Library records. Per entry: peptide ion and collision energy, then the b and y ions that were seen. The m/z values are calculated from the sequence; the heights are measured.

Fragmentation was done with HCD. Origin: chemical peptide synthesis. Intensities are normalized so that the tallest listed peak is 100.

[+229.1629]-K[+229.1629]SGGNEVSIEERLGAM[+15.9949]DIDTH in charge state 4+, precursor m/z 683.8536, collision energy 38
	156.077:100.00 [y1+]
	257.124:37.01 [y2+]
	294.218:3.00 [b1++]
	337.734:2.00 [b2++]
	366.244:2.00 [b3++]
	372.151:6.00 [y3+]
	394.755:3.00 [b4++]
	451.777:9.00 [b5++]
	485.235:3.00 [y4+]
	516.298:37.01 [b6++]
	565.832:18.01 [b7++]
	582.325:3.00 [b12+++]
	587.428:1.00 [b1+]
	609.348:17.00 [b8++]
	639.026:2.00 [b14+++]
	662.706:3.00 [b15+++]
	665.890:5.00 [b9++]
	711.717:1.00 [b16+++]
	730.411:8.00 [b10++]
	750.060:6.00 [b17+++]
	794.933:3.00 [b11++]
	826.097:5.00 [b19+++]
	1031.589:1.00 [b6+]

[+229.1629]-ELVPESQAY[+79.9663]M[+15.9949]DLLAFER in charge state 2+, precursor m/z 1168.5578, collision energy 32
	175.119:8.00 [y1+]
	304.162:2.00 [y2+]
	359.213:18.01 [b1+]
	451.230:5.00 [y3+]
	472.297:45.00 [b2+]
	522.267:7.00 [y4+]
	571.365:100.00 [b3+]
	635.351:3.00 [y5+]
	748.435:18.99 [y6+]
	797.461:7.00 [b5+]
	863.462:3.00 [y7+]
	883.379:2.00 [y14++]
	884.493:3.00 [b6+]
	1012.551:3.00 [b7+]
	1083.588:4.00 [b8+]
	1326.618:1.00 [b9+]
	1539.655:2.00 [y12+]
	1588.680:2.00 [b11+]
	1701.764:22.00 [b12+]
	1765.750:13.00 [y14+]
	1864.819:2.00 [y15+]

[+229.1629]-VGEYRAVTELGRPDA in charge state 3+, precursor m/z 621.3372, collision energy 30
	302.135:30.00 [y3+]
	417.737:20.00 [b5++]
	515.303:89.99 [b3+]
	617.835:30.00 [b9++]
	628.341:20.00 [y6+]
	674.354:100.00 [y12++]
	702.888:10.00 [b11++]
	858.432:20.00 [y8+]

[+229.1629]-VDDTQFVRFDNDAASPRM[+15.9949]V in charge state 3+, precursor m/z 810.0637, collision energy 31
	329.239:13.33 [b1+]
	444.266:20.00 [b2+]
	559.292:46.66 [b3+]
	595.822:13.33 [b8++]
	726.870:73.34 [b10++]
	747.382:26.66 [y7+]
	788.399:60.01 [b5+]
	841.405:100.00 [b12++]
	876.923:6.67 [b13++]
	912.442:33.33 [b14++]
	935.467:26.66 [b6+]
	955.958:26.66 [b15++]
	976.452:13.33 [y9+]

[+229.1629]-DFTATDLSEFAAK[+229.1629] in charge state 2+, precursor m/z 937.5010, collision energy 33
	345.197:75.00 [b1+]
	376.276:75.98 [y1+]
	447.313:56.98 [y2+]
	492.266:37.01 [b2+]
	518.350:43.99 [y3+]
	593.313:45.00 [b3+]
	664.350:37.01 [b4+]
	665.418:40.99 [y4+]
	765.398:18.01 [b5+]
	794.461:16.00 [y5+]
	880.425:100.00 [b6+]
	881.493:42.99 [y6+]
	993.509:29.00 [b7+]
	994.577:56.01 [y7+]
	1080.541:14.00 [b8+]
	1109.604:17.00 [y8+]
	1209.584:21.00 [b9+]
	1210.652:25.00 [y9+]
	1281.689:15.00 [y10+]
	1356.652:10.00 [b10+]
	1382.736:11.00 [y11+]
	1427.689:12.00 [b11+]
	1498.726:6.00 [b12+]
	1529.805:7.00 [y12+]

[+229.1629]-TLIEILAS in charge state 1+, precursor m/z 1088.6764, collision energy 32
	331.218:12.00 [b1+]
	444.302:30.00 [b2+]
	557.386:33.01 [b3+]
	686.429:100.00 [b4+]
	799.513:74.02 [b5+]
	912.597:56.98 [b6+]
	983.634:27.00 [b7+]

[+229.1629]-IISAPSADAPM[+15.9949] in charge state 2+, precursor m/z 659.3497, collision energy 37
	166.053:26.00 [y1+]
	263.106:100.00 [y2+]
	334.143:3.00 [y3+]
	343.254:20.00 [b1+]
	456.338:18.01 [b2+]
	543.370:32.01 [b3+]
	614.407:48.00 [b4+]
	711.460:2.00 [b5+]
	798.492:7.00 [b6+]
	869.529:4.00 [b7+]
	984.556:48.00 [b8+]
	1055.593:11.00 [b9+]

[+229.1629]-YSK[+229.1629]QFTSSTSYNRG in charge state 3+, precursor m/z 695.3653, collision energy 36
	232.140:15.00 [y2+]
	346.183:11.00 [y3+]
	393.234:56.98 [b1+]
	419.265:43.99 [b3++]
	480.266:26.00 [b2+]
	483.295:87.01 [b4++]
	509.247:17.00 [y4+]
	556.829:74.02 [b5++]
	596.279:27.00 [y5+]
	607.353:100.00 [b6++]
	650.869:47.00 [b7++]
	694.385:52.98 [b8++]
	697.326:32.01 [y6+]
	744.909:62.01 [b9++]
	784.358:36.01 [y7+]
	788.425:93.02 [b10++]
	802.915:23.00 [y12++]
	846.431:93.99 [y13++]
	869.956:18.01 [b11++]
	871.390:75.98 [y8+]
	926.978:23.00 [b12++]
	972.438:81.98 [y9+]
	1119.506:37.01 [y10+]
	1247.565:21.00 [y11+]

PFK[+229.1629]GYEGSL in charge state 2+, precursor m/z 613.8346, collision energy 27
	132.102:4.00 [y1+]
	219.134:11.00 [y2+]
	245.128:11.00 [b2+]
	276.155:6.00 [y3+]
	330.208:8.00 [b4++]
	405.198:11.00 [y4+]
	411.739:18.99 [b5++]
	476.260:100.00 [b6++]
	504.771:37.01 [b7++]
	548.287:77.00 [b8++]
	565.308:6.00 [y8++]
	568.261:3.00 [y5+]
	602.386:34.01 [b3+]
	625.283:6.00 [y6+]
	659.408:11.00 [b4+]
	822.471:24.00 [b5+]
	951.514:11.00 [b6+]
	982.541:22.00 [y7+]
	1008.535:5.00 [b7+]
	1129.609:10.00 [y8+]

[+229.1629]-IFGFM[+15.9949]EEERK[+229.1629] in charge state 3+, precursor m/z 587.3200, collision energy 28
	266.692:34.01 [y2++]
	331.213:100.00 [y3++]
	343.254:32.01 [b1+]
	376.276:20.00 [y1+]
	395.735:47.00 [y4++]
	460.256:3.00 [y5++]
	490.323:9.00 [b2+]
	547.344:8.00 [b3+]
	635.819:11.00 [y8++]
	692.842:6.00 [b9++]
	694.413:18.99 [b4+]
	709.353:39.99 [y9++]
	841.448:9.00 [b5+]
	970.491:9.00 [b6+]
	1099.533:7.00 [b7+]
	1228.576:5.00 [b8+]

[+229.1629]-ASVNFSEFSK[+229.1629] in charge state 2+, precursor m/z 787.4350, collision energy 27
	301.207:100.00 [b1+]
	376.276:56.98 [y1+]
	388.239:71.00 [b2+]
	463.308:54.00 [y2+]
	487.308:79.98 [b3+]
	601.351:56.01 [b4+]
	610.376:74.02 [y3+]
	739.419:32.01 [y4+]
	748.419:52.98 [b5+]
	826.451:75.98 [y5+]
	835.451:25.00 [b6+]
	964.494:52.98 [b7+]
	973.519:33.01 [y6+]
	1087.562:66.99 [y7+]
	1111.562:23.00 [b8+]
	1186.631:20.00 [y8+]
	1198.594:26.00 [b9+]
	1273.663:42.99 [y9+]